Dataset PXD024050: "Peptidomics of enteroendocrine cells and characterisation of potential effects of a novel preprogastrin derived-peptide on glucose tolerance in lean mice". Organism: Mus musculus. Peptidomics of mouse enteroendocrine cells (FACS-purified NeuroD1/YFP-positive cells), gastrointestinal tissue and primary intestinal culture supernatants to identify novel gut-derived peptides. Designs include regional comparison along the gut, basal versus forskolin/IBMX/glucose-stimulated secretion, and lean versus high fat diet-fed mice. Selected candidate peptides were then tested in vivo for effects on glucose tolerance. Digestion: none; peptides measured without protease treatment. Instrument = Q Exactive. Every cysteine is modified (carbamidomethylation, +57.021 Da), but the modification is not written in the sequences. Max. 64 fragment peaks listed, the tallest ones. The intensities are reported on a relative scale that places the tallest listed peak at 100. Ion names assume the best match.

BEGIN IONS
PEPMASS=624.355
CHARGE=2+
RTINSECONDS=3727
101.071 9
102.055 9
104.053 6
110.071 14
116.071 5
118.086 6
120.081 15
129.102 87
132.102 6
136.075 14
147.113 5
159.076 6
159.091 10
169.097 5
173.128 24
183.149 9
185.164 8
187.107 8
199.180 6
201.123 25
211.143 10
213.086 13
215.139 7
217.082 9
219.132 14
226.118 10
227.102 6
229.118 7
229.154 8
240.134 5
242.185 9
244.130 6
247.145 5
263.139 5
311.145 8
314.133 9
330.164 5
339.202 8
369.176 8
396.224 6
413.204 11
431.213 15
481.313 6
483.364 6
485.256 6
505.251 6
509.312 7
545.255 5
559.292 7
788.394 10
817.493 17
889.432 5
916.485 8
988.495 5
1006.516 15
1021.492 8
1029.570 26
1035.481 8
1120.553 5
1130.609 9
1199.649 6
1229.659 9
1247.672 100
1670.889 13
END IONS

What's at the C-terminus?
V = valine.

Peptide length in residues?
11 amino acid residues.

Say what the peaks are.
118.09 y1; 219.13 y2; 431.21 y4; 545.26 y5; 1006.52 y9; 242.19 b2; 483.36 b4; 817.49 b7; 1029.57 b9; 1130.61 b10; 201.12 y2-18; 413.20 y4-18; 559.29 y10-17(2+); 314.13 int PDT; 136.08 imm. Y

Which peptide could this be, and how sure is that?
IKKIGYNPDTV
Assignment confidence: very strong, 99%

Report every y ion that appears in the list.
y1, y2, y4, y5 and y9.

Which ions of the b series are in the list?
b2, b4, b7, b9 and b10.

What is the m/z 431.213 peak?
What appears at m/z 431.213 is y4, namely the last 4 residues (PDTV), charge 1+.

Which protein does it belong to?
Elongation factor 1-alpha 1 (Eef1a1, P10126), residues 178 to 188.